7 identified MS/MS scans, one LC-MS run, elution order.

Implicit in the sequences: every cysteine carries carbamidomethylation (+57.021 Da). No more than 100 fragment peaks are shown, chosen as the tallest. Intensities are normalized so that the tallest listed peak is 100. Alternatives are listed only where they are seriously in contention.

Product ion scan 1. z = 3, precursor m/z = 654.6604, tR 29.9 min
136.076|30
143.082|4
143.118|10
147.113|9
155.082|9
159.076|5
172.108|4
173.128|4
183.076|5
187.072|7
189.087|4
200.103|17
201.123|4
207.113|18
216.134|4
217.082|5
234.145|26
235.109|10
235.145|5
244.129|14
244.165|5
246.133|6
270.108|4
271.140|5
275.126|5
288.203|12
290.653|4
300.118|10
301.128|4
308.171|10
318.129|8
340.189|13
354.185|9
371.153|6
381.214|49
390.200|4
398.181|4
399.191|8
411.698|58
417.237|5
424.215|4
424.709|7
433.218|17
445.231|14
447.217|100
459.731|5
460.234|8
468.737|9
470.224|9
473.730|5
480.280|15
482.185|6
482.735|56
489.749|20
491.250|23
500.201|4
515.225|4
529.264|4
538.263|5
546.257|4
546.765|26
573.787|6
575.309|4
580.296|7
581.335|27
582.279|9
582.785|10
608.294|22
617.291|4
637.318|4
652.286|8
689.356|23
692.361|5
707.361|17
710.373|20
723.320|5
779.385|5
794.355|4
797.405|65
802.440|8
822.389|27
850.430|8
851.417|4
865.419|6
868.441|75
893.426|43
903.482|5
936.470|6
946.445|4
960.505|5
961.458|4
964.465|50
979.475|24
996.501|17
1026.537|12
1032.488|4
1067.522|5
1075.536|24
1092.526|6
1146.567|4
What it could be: {"GIHHYVDAAQASETVFSK at M+2": 0.99}
What each peak is:
- Y immonium, 136.076
- int. AA, 143.082
- a2, 143.118
- y1, 147.113
- int. AS, 159.076
- int. AQ-CO, 172.108
- int. TV-CO, 173.128
- int. DA, 187.072
- int. SE-CO, 189.087
- int. AQ, 200.103
- int. TV, 201.123
- int. FS-CO, 207.113
- y2-H2O, 216.134
- int. SE, 217.082
- y2, 234.145
- int. FS, 235.109
- int. AAQ, 271.140
- int. HH, 275.126
- int. SET-H2O, 300.118
- int. HY, 301.128
- b3, 308.171
- int. SET, 318.129
- b6^2, 354.185
- y3, 381.214
- y7-H2O^2, 390.200
- b7^2, 411.698
- a4, 417.237
- b4, 445.231
- b8^2, 447.217
- b9-H2O^2, 473.730
- y4, 480.280
- b9^2, 482.735
- y9-H2O^2, 489.749
- int. HYVD, 515.225
- b10^2, 546.765
- a5, 580.296
- y5, 581.335
- b11^2, 582.279
- b11^2 isotope, 582.785
- b5, 608.294
- b12-NH3^2, 617.291
- b6-H2O, 689.356
- y6-H2O, 692.361
- b6, 707.361
- y6, 710.373
- y7, 797.405
- b7, 822.389
- y8-H2O, 850.430
- y8-NH3, 851.417
- y8, 868.441
- b8, 893.426
- a9, 936.470
- b9-H2O, 946.445
- b9, 964.465
- y9-NH3, 979.475
- y9, 996.501
- b10, 1092.526

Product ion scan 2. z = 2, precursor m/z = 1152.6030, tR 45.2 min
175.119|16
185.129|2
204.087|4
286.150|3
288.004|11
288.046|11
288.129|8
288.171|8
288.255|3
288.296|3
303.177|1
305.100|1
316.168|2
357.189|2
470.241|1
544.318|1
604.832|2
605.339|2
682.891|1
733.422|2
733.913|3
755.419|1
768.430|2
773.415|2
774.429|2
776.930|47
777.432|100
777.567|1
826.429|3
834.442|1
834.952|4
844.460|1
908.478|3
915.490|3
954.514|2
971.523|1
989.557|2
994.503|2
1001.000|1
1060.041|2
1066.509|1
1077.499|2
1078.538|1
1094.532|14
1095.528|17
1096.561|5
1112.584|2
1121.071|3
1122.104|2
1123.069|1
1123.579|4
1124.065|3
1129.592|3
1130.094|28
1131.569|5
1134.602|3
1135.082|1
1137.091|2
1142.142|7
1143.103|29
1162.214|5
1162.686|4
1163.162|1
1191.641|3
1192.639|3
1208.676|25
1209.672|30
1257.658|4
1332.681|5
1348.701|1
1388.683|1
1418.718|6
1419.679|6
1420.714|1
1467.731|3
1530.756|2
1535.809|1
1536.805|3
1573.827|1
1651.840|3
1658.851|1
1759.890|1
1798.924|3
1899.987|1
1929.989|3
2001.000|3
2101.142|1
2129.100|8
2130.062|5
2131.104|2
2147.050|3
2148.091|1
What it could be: {"IAMATFDSTRPPVAAGATGLAQR at M+2": 0.99}
What each peak is:
- y1, 175.119
- b2, 185.129
- y2-NH3, 286.150
- a3, 288.171
- y2, 303.177
- b3, 316.168
- y3-NH3, 357.189
- b5-H2O, 470.241
- y5, 544.318
- y13^2, 604.832
- y13^2 isotope, 605.339
- y14^2, 682.891
- y15^2, 733.422
- y8-H2O, 755.419
- y16-NH3^2, 768.430
- y8, 773.415
- y16^2, 776.930
- y16^2 isotope, 777.432
- y17^2, 834.442
- y9, 844.460
- y10, 915.490
- b10-NH3, 1077.499
- b10, 1094.532
- b10 isotope, 1095.528
- p-NH3^2, 1143.103
- y13-NH3, 1191.641
- y13-NH3 isotope, 1192.639
- y13, 1208.676
- y13 isotope, 1209.672
- y16-NH3, 1535.809
- y16-NH3 isotope, 1536.805

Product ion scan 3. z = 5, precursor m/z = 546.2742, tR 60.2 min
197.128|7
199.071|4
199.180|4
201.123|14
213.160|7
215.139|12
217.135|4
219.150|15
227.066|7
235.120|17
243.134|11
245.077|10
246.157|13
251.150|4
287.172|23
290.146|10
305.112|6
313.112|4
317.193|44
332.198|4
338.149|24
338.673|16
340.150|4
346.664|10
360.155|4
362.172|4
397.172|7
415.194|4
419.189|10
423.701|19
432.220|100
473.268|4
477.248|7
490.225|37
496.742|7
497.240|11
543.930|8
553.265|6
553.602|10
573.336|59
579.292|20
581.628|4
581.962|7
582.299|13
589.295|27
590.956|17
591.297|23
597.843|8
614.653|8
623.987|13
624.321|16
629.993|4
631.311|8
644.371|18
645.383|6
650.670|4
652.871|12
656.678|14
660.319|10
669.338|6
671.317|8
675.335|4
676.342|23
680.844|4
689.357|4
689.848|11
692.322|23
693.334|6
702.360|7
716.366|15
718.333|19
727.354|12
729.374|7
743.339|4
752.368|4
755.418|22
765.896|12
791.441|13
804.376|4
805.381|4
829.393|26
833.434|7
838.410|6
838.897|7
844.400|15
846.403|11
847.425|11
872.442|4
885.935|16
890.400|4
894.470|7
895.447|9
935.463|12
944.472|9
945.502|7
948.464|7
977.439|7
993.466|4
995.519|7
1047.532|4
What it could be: {"EDLGINLHHWHWHLVYPFDAAR at M+1": 0.90}
What each peak is:
- b2-H2O, 227.066
- b2, 245.077
- y2, 246.157
- y5^2, 290.146
- y3, 317.193
- y6^2, 338.673
- b3-H2O, 340.150
- int. PFD, 360.155
- b4-H2O, 397.172
- y4-NH3, 415.194
- y4, 432.220
- y5, 579.292
- b15^3, 629.993
- y6, 676.342
- b13-H2O^2, 829.393
- b13^2, 838.410
- b14-H2O^2, 885.935
- b15-H2O^2, 935.463
- b15^2, 944.472

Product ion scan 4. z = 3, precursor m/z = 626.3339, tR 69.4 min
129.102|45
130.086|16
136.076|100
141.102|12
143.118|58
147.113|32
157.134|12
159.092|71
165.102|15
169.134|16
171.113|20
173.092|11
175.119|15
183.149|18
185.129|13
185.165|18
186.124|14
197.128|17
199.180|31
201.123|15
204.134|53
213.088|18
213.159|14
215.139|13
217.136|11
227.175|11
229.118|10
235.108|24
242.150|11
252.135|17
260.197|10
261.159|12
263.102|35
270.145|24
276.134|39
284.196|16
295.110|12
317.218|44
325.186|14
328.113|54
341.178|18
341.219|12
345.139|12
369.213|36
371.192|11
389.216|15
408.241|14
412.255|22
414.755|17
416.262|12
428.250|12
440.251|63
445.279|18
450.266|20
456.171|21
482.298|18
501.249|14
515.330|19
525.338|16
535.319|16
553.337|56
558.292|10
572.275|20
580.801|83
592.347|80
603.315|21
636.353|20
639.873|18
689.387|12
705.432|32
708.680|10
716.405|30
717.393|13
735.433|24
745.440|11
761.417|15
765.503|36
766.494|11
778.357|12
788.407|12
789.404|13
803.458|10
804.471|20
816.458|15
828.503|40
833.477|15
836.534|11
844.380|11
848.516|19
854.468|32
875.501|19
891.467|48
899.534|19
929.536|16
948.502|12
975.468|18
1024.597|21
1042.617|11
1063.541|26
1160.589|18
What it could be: {"APTAVIYPN[Deamidated]DQIFQIGK at M+1": 0.90}
What each peak is:
- y1-H2O, 129.102
- y1-NH3, 130.086
- Y immonium, 136.076
- a2, 141.102
- y1, 147.113
- y2-H2O, 186.124
- y2, 204.134
- a3, 242.150
- b3-H2O, 252.135
- b3, 270.145
- int. AVI, 284.196
- y3, 317.218
- int. PN[Deamidated]D, 328.113
- b4, 341.178
- int. PTAV, 369.213
- int. QIF, 389.216
- a5, 412.255
- y4-NH3, 428.250
- b5, 440.251
- y4, 445.279
- int. PN[Deamidated]DQ, 456.171
- int. PTAVI, 482.298
- a6, 525.338
- b6-H2O, 535.319
- b6, 553.337
- y10^2, 580.801
- y5, 592.347
- y6, 705.432
- b7, 716.405
- y7-NH3, 816.458
- y7, 833.477
- y15^2, 854.468
- y8, 948.502
- y9, 1063.541
- y10, 1160.589

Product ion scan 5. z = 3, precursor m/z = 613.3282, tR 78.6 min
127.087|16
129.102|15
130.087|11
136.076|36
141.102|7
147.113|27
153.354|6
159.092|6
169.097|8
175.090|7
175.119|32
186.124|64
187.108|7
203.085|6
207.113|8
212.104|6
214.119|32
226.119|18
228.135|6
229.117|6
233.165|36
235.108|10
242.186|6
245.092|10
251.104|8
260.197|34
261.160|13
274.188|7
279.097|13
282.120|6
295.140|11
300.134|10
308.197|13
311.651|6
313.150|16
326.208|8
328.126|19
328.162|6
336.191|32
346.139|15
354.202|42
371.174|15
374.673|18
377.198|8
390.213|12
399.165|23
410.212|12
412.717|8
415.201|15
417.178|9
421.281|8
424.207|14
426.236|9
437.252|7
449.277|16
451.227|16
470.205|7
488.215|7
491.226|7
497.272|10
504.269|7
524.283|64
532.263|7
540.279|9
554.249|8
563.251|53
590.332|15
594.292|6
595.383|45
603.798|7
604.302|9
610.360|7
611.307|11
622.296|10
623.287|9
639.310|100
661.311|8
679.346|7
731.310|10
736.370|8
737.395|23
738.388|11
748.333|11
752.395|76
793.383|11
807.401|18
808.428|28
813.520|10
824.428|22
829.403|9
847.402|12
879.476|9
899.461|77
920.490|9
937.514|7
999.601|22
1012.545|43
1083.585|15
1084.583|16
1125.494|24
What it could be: {"NVNPTNLALFIDSYVR at M+2": 0.99}
What each peak is:
- Y immonium, 136.076
- y1, 175.119
- a2, 186.124
- b2, 214.119
- y2, 274.188
- int. NPT-H2O, 295.140
- int. NPT, 313.150
- b3, 328.162
- int. PTNL, 426.236
- y3, 437.252
- int. PTNLA, 497.272
- y4, 524.283
- int. PTNLAL, 610.360
- b6-H2O, 622.296
- y5, 639.310
- b7-NH3, 736.370
- y6, 752.395
- b8-NH3, 807.401
- b8, 824.428
- y7, 899.461
- b9-NH3, 920.490
- b9, 937.514
- y8, 1012.545
- y9, 1083.585
- b10, 1084.583

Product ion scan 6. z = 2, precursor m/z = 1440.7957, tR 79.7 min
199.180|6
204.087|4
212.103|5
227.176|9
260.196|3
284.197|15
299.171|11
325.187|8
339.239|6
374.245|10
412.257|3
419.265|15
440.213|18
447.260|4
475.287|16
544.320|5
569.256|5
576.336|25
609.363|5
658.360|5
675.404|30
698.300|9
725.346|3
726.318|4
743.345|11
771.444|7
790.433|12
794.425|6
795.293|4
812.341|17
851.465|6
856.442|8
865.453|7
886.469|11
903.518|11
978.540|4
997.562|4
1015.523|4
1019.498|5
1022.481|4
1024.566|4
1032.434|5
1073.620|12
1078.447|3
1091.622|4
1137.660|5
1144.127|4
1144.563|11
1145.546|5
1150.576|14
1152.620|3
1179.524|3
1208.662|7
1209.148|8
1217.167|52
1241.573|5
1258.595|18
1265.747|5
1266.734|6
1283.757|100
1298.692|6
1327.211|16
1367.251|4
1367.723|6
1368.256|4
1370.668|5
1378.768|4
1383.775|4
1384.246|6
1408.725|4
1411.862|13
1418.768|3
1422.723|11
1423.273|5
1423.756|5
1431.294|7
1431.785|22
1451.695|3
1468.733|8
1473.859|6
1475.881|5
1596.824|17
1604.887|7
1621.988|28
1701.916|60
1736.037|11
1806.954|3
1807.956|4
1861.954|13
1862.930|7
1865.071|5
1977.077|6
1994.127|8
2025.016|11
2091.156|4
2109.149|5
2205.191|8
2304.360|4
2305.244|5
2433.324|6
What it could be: {"LLGYPNLDEENPLKPLGILDVTTNIK at M+1": 0.99}
What each peak is:
- a2, 199.180
- int. PN, 212.103
- b2, 227.176
- y2, 260.196
- b3, 284.197
- int. PNL, 325.187
- int. PLK, 339.239
- y3, 374.245
- a4, 419.265
- int. PNLD, 440.213
- b4, 447.260
- y4, 475.287
- b5, 544.320
- int. PNLDE, 569.256
- y5, 576.336
- int. PLGILD, 609.363
- b6, 658.360
- y6, 675.404
- int. PNLDEE, 698.300
- b7, 771.444
- y7, 790.433
- b8, 886.469
- y8, 903.518
- y18^2, 997.562
- b9, 1015.523
- y10, 1073.620
- b21-NH3^2, 1144.127
- b10, 1144.563
- b21^2, 1152.620
- y22-NH3^2, 1208.662
- y22^2, 1217.167
- b11-NH3, 1241.573
- b11, 1258.595
- y12-H2O, 1265.747
- y12-NH3, 1266.734
- y12, 1283.757
- y23^2, 1298.692
- y24^2, 1327.211
- b25^2, 1367.251
- y13, 1411.862
- p-H2O^2, 1431.294
- p-NH3^2, 1431.785
- b13-NH3, 1451.695
- b13, 1468.733
- b14, 1596.824
- y15, 1621.988
- y16, 1736.037
- b16, 1806.954
- b16 isotope, 1807.956
- y17, 1865.071
- b18, 1977.077
- y18, 1994.127
- y19-H2O, 2091.156
- y19, 2109.149
- b20, 2205.191
- y22, 2433.324

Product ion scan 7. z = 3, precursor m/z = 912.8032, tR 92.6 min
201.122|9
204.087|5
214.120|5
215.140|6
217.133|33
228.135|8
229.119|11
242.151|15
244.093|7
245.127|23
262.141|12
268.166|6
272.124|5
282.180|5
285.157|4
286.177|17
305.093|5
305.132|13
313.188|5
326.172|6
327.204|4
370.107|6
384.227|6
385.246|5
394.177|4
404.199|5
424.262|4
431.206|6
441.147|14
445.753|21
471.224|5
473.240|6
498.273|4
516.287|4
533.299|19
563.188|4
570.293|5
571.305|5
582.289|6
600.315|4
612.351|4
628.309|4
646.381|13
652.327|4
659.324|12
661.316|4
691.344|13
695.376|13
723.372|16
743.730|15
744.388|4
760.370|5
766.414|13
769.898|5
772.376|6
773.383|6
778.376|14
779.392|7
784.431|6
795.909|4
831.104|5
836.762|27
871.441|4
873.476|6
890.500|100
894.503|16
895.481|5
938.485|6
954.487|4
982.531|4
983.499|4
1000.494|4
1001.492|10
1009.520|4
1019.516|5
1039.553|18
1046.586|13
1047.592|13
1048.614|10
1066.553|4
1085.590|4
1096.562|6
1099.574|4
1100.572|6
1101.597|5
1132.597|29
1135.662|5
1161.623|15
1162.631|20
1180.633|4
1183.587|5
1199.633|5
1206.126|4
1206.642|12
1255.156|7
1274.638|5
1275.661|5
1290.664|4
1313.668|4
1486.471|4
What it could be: {"LDPFWNNLVVGGLQDGVPFLGTIDK with a sodium ion in place of a proton (+21.982 Da); the site is not settled": 0.90}
What each peak is:
- a2, 201.122
- int. VGG, 214.120
- int. GGL, 228.135
- b2, 229.119
- y2, 262.141
- int. VVGG, 313.188
- b3, 326.172
- int. NLV, 327.204
- int. LGTI, 385.246
- y8^2, 445.753
- b4, 473.240
- int. PFLGT, 516.287
- y5, 533.299
- y6, 646.381
- b5, 659.324
- y15^2, 769.898
- int. PFWNNL, 772.376
- y8-NH3, 873.476
- y8, 890.500
- y19^2, 982.531
- b8, 1000.494
- y20^2, 1039.553
- y10, 1046.586
- y10 isotope, 1047.592
- b9, 1099.574
- y21^2, 1132.597
- b10-H2O, 1180.633
- y11, 1183.587
- y22^2, 1206.126

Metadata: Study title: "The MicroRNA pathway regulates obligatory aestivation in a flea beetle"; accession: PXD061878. The sample originates from Psylliodes chrysocephalus. Conditions of this sample: material: whole body, adult females (pool of 4). Proteins were subjected to digestion with trypsin. Fragmentation by HCD; spectra measured on Q Exactive.